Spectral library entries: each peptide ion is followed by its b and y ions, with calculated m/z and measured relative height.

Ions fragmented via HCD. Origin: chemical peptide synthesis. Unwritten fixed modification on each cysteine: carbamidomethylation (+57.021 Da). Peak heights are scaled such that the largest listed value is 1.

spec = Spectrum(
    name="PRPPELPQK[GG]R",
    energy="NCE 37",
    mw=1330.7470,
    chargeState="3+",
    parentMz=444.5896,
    ms2={175.119: (0.150, "y1"), 224.637: (0.010, "b4²⁺"), 254.161: (0.380, "b2"), 289.158: (0.130, "b5²⁺"), 321.688: (0.210, "y4²⁺"), 345.700: (0.010, "b6²⁺"), 351.214: (0.110, "b3"), 417.257: (0.130, "y2"), 545.315: (0.300, "y3"), 577.309: (1.000, "b5"), 579.325: (0.030, "b9²⁺"), 642.368: (0.950, "y4"), 690.393: (0.120, "b6"), 755.452: (0.040, "y5"), 981.548: (0.010, "y7")}
)

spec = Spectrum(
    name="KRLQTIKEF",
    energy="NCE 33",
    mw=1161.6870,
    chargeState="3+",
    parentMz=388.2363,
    ms2={166.086: (1.000, "y1"), 199.647: (0.158, "b3²⁺"), 285.203: (0.079, "b2"), 295.129: (0.026, "y2"), 398.287: (0.184, "b3"), 423.224: (0.474, "y3"), 434.790: (0.053, "b7²⁺"), 499.311: (0.132, "b8²⁺"), 517.803: (0.079, "y8²⁺"), 526.346: (0.105, "b4"), 536.308: (0.132, "y4"), 627.394: (0.184, "b5"), 637.356: (0.026, "y5"), 740.478: (0.395, "b6"), 868.573: (0.026, "b7")}
)

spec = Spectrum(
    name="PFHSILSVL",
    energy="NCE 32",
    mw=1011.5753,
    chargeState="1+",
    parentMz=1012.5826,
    ms2={382.187: (0.780, "b3"), 469.219: (1.000, "b4"), 582.303: (0.520, "b5"), 695.388: (0.490, "b6"), 782.420: (0.390, "b7")}
)

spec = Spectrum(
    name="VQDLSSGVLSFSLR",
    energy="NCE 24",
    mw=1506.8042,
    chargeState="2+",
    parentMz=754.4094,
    ms2={175.119: (0.100, "y1"), 228.134: (0.780, "b2"), 288.203: (0.080, "y2"), 343.161: (0.870, "b3"), 375.235: (0.180, "y3"), 456.245: (0.310, "b4"), 522.303: (0.180, "y4"), 543.277: (0.130, "b5"), 609.336: (0.470, "y5"), 630.309: (0.060, "b6"), 687.331: (0.090, "b7"), 704.875: (0.140, "y13²⁺"), 722.420: (0.600, "y6"), 786.399: (0.170, "b8"), 821.488: (0.160, "y7"), 878.509: (0.490, "y8"), 899.483: (0.080, "b9"), 965.541: (0.650, "y9"), 986.515: (0.030, "b10"), 1052.573: (1.000, "y10"), 1165.658: (0.250, "y11"), 1280.684: (0.940, "y12")}
)

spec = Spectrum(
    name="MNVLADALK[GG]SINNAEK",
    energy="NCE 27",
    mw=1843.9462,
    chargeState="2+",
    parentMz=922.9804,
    ms2={147.113: (0.100, "y1"), 246.091: (0.660, "b2"), 276.155: (0.060, "y2"), 345.159: (1.000, "b3"), 347.193: (0.070, "y3"), 458.243: (0.240, "b4"), 461.235: (0.130, "y4"), 529.280: (0.140, "b5"), 575.278: (0.220, "y5"), 644.307: (0.150, "b6"), 688.362: (0.170, "y6"), 694.362: (0.070, "y12²⁺"), 715.344: (0.160, "b7"), 750.904: (0.190, "y13²⁺"), 775.394: (0.790, "y7"), 800.439: (0.140, "y14²⁺"), 828.428: (0.110, "b8"), 857.460: (0.080, "y15²⁺"), 1017.532: (0.610, "y8"), 1070.566: (0.170, "b9"), 1130.616: (0.360, "y9"), 1201.654: (0.330, "y10"), 1270.682: (0.050, "b11"), 1316.680: (0.530, "y11"), 1387.718: (0.650, "y12"), 1500.802: (0.230, "y13")}
)

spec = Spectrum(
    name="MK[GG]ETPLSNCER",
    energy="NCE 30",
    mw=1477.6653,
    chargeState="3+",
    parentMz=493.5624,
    ms2={175.119: (0.060, "y1"), 289.621: (0.010, "y4²⁺"), 302.642: (0.030, "b4²⁺"), 304.162: (0.050, "y2"), 333.137: (0.030, "y5²⁺"), 351.168: (0.110, "b5²⁺"), 374.186: (0.030, "b2"), 407.710: (0.010, "b6²⁺"), 438.206: (0.060, "y7²⁺"), 451.226: (0.020, "b7²⁺"), 464.192: (0.160, "y3"), 503.228: (0.030, "b3"), 578.235: (0.280, "y4"), 588.263: (0.010, "b9²⁺"), 604.276: (0.430, "b4"), 665.267: (1.000, "y5"), 701.329: (0.070, "b5"), 778.351: (0.100, "y6"), 814.413: (0.060, "b6"), 875.404: (0.030, "y7")}
)

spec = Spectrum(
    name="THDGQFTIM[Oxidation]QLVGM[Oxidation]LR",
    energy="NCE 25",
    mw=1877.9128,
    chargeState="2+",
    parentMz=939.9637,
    ms2={175.119: (0.182, "y1"), 239.114: (1.000, "b2"), 288.203: (0.182, "y2"), 354.141: (0.500, "b3"), 411.162: (0.091, "b4"), 435.238: (0.045, "y3"), 492.260: (0.682, "y4"), 539.221: (0.500, "b5"), 591.328: (0.227, "y5"), 686.289: (0.545, "b6"), 704.412: (0.136, "y6"), 787.337: (0.227, "b7"), 820.910: (0.045, "y14²⁺"), 832.471: (0.182, "y7"), 889.440: (0.273, "y15²⁺"), 900.421: (0.409, "b8"), 979.506: (0.455, "y8"), 1047.456: (0.136, "b9"), 1092.590: (0.273, "y9"), 1175.515: (0.136, "b10"), 1193.638: (0.409, "y10"), 1288.599: (0.136, "b11"), 1340.707: (0.409, "y11"), 1387.667: (0.409, "b12"), 1468.765: (0.045, "y12"), 1525.786: (0.364, "y13"), 1640.813: (0.727, "y14"), 1704.808: (0.091, "b15")}
)

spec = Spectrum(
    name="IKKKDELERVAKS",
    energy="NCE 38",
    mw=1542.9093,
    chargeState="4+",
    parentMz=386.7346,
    ms2={106.050: (1.000, "y1"), 234.145: (0.300, "y2"), 242.186: (0.040, "b2"), 268.164: (0.020, "y7³⁺"), 280.679: (0.020, "y5²⁺"), 305.182: (0.110, "y3"), 307.205: (0.050, "b5²⁺"), 345.201: (0.030, "y6²⁺"), 370.281: (0.020, "b3"), 371.727: (0.020, "b6²⁺"), 380.896: (0.100, "b9³⁺"), 392.219: (0.020, "y10³⁺"), 401.743: (0.050, "y7²⁺"), 404.250: (0.050, "y4"), 428.269: (0.070, "b7²⁺"), 434.917: (0.030, "y11³⁺"), 437.598: (0.030, "b11³⁺"), 466.264: (0.080, "y8²⁺"), 477.616: (0.040, "y12³⁺"), 523.777: (0.080, "y9²⁺"), 560.352: (0.160, "y5"), 570.840: (0.050, "b9²⁺"), 587.825: (0.190, "y10²⁺"), 651.872: (0.140, "y11²⁺"), 655.893: (0.030, "b11²⁺"), 689.394: (0.230, "y6"), 802.478: (0.230, "y7"), 931.521: (0.250, "y8"), 1046.548: (0.450, "y9"), 1174.643: (0.100, "y10")}
)

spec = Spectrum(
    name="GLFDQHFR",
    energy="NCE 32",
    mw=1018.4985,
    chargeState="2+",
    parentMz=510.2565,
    ms2={171.113: (0.170, "b2"), 175.119: (0.180, "y1"), 294.156: (0.050, "y4²⁺"), 318.181: (0.040, "b3"), 322.187: (0.300, "y2"), 351.670: (0.190, "y5²⁺"), 425.204: (0.610, "y6²⁺"), 433.208: (0.030, "b4"), 459.246: (0.360, "y3"), 481.746: (0.100, "y7²⁺"), 587.305: (0.620, "y4"), 698.326: (0.040, "b6"), 702.332: (0.970, "y5"), 849.400: (1.000, "y6")}
)

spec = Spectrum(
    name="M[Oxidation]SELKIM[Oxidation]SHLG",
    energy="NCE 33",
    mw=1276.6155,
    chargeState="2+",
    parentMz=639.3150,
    ms2={189.123: (0.200, "y2"), 235.075: (0.730, "b2"), 326.182: (0.190, "y3"), 364.117: (0.630, "b3"), 401.218: (0.070, "y7²⁺"), 413.214: (0.220, "y4"), 457.760: (0.110, "y8²⁺"), 476.728: (0.070, "b8²⁺"), 477.201: (0.280, "b4"), 545.257: (1.000, "b9²⁺"), 560.250: (0.280, "y5"), 565.797: (0.160, "y10²⁺"), 601.799: (0.380, "b10²⁺"), 605.296: (0.060, "b5"), 673.334: (0.440, "y6"), 718.380: (0.140, "b6"), 801.429: (0.420, "y7"), 865.416: (0.140, "b7"), 914.513: (0.290, "y8"), 952.448: (0.200, "b8"), 1043.555: (0.120, "y9"), 1089.507: (0.080, "b9"), 1130.587: (0.080, "y10")}
)

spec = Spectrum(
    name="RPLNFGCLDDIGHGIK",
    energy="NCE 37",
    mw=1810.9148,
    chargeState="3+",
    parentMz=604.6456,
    ms2={147.113: (0.200, "y1"), 227.642: (0.020, "y4²⁺"), 241.148: (0.030, "b4²⁺"), 254.161: (0.130, "b2"), 260.197: (0.040, "y2"), 312.695: (0.040, "y6²⁺"), 314.682: (0.080, "b5²⁺"), 317.218: (0.270, "y3"), 343.193: (0.190, "b6²⁺"), 367.245: (0.190, "b3"), 370.208: (0.030, "y7²⁺"), 423.208: (0.080, "b7²⁺"), 427.722: (0.020, "y8²⁺"), 454.277: (0.260, "y4"), 481.288: (1.000, "b4"), 484.264: (0.020, "y9²⁺"), 511.299: (0.530, "y5"), 537.263: (0.010, "b9²⁺"), 564.279: (0.010, "y10²⁺"), 624.383: (0.340, "y6"), 628.357: (0.230, "b5"), 651.319: (0.040, "b11²⁺"), 685.378: (0.810, "b6"), 739.410: (0.260, "y7"), 748.359: (0.020, "b13²⁺"), 776.870: (0.020, "b14²⁺"), 845.409: (0.460, "b7"), 854.437: (0.440, "y8"), 958.493: (0.020, "b8"), 967.521: (0.160, "y9"), 1073.520: (0.050, "b9"), 1127.551: (0.030, "y10"), 1184.573: (0.030, "y11"), 1188.547: (0.150, "b10"), 1358.652: (0.040, "b12")}
)

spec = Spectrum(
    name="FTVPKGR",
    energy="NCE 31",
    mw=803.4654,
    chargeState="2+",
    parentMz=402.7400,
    ms2={175.119: (0.050, "y1"), 229.148: (0.180, "y4²⁺"), 232.140: (0.030, "y2"), 249.123: (0.170, "b2"), 278.682: (0.070, "y5²⁺"), 329.206: (0.020, "y6²⁺"), 360.235: (0.040, "y3"), 457.288: (1.000, "y4"), 556.357: (0.230, "y5"), 657.404: (0.140, "y6")}
)